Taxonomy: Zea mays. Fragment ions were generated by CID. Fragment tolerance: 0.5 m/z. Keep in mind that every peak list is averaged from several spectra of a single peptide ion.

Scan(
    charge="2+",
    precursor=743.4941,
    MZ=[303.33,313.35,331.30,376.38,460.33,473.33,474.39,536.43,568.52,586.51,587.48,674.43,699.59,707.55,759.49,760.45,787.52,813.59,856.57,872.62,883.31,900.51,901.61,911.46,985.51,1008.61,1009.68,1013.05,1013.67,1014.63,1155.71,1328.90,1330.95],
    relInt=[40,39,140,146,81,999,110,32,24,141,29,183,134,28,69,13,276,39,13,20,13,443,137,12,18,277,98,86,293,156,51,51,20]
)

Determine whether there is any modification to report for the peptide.
Yes. Reportable: a TMT 6/10/11-plex tag on the N-terminus and a TMT 6/10/11-plex tag on K9.

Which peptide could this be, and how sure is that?
#1 [TMT6plex]-TFPVILLPK[TMT6plex] (prob. 99%)

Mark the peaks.
| m/z | ion |
|---|---|
| 303.33 | a1 |
| 331.30 | b1 |
| 376.38 | y1 |
| 460.33 | b2-H2O |
| 473.33 | y2 |
| 474.39 | y2 isotope |
| 568.52 | y3-H2O |
| 586.51 | y3 |
| 587.48 | y3 isotope |
| 674.43 | b4 |
| 699.59 | y4 |
| 759.49 | a5 |
| 787.52 | b5 |
| 900.51 | b6 |
| 901.61 | b6 isotope |
| 1008.61 | y7 |
| 1009.68 | y7 isotope |
| 1013.67 | b7 |
| 1014.63 | b7 isotope |
| 1155.71 | y8 |

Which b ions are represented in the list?
b1, b4, b5, b6 and b7.

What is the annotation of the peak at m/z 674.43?
Assignment for m/z 674.43: b4, i.e. the first 4 residues (TFPV), charge 1+.

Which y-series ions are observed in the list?
y1, y2, y3, y4, y7 and y8.